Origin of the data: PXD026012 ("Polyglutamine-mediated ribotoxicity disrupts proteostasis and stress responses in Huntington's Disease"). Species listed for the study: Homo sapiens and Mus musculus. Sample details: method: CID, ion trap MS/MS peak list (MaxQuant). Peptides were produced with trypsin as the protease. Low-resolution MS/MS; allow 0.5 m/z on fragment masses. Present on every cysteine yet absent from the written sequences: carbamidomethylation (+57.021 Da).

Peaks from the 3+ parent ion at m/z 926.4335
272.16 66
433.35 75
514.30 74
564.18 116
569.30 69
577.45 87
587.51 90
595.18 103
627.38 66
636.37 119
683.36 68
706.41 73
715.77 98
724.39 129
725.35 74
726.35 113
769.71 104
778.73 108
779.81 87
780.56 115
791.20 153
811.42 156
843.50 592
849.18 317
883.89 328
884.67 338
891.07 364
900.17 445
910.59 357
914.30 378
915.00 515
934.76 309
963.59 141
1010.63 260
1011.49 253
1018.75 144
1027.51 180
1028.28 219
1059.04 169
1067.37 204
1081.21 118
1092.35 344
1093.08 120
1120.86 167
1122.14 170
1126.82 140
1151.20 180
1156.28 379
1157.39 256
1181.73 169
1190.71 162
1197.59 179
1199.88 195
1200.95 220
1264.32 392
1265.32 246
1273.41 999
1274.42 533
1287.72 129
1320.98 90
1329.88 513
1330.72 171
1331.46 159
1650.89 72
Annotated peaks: y6 at 595.18; y7 +E at 724.39; y9 +GE at 910.59; y12 +DAT at 1197.59; y19++ at 1010.63; y20++ +L at 1067.37; b5 at 514.30; b12++ at 683.36; b14++ +SQ at 791.20; b16++ +DA at 883.89; b17++ +T at 934.76; b19++ +GE at 1027.51; b20++ +E at 1092.35; b21++ +G at 1120.86; b22++ +A at 1156.28; b23++ +S at 1199.88; b24++ +M[Oxidation] at 1273.41; b25++ +L at 1329.88; y7-H2O at 706.41; b6-H2O at 627.38; b19-H2O++ at 1018.75; b23-H2O++ at 1190.71; b24-H2O++ at 1264.32; y7 isotope at 725.35
Best hit: ISLAEMLEDLHISQDATGEEGASM[Oxidation]LT
Estimated confidence: near certain
Chemical formula: C115H189N29O46S2; Explained intensity: 43%; Bonds covered: 14 of 25; Protein: 60S ribosomal export protein NMD3 (NMD3, Q96D46); Protein positions: 478-503; Observed mass: 2776.279 Da; Order not fixed by the main ion series: I1-E5, E8-I12, S13-Q14, D15-A16, G18-E19